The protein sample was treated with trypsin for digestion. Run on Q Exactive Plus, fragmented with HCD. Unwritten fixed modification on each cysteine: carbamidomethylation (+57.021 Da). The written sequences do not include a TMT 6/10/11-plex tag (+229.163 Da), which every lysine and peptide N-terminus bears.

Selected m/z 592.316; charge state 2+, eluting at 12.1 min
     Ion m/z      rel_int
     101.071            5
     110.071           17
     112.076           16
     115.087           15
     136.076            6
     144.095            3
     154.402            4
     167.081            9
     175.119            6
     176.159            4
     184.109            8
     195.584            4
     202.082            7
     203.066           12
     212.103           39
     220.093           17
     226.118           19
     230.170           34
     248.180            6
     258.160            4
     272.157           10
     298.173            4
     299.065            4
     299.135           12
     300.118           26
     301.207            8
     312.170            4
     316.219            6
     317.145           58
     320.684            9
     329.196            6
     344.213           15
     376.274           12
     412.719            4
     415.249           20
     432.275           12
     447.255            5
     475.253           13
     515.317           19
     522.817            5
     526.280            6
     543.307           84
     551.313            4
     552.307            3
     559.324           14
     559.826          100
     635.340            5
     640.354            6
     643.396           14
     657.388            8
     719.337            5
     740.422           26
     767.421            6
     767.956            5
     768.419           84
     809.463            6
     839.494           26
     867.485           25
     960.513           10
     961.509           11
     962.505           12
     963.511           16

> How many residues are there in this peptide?
Residue count: 9.

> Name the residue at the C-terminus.
Serine, written S.

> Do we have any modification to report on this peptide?
The answer is no.

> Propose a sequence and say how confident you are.
ANQPQVPNS
Assignment confidence: almost certain

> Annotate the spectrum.
- 220.093: y2
- 317.145: y3
- 301.207: b1
- 415.249: b2
- 543.307: b3
- 640.354: b4
- 768.419: b5
- 867.485: b6
- 202.082: y2-H2O
- 203.066: y2-NH3
- 299.135: y3-H2O
- 300.118: y3-NH3
- 526.280: b3-NH3
- 515.317: a3
- 740.422: a5
- 839.494: a6
- 101.071: imm Q
- 230.170: cleaved tag

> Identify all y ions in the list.
y2 and y3.

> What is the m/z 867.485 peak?
m/z 867.485 = b6; the first 6 residues (ANQPQV), charge 1+.

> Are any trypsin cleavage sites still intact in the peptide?
Zero.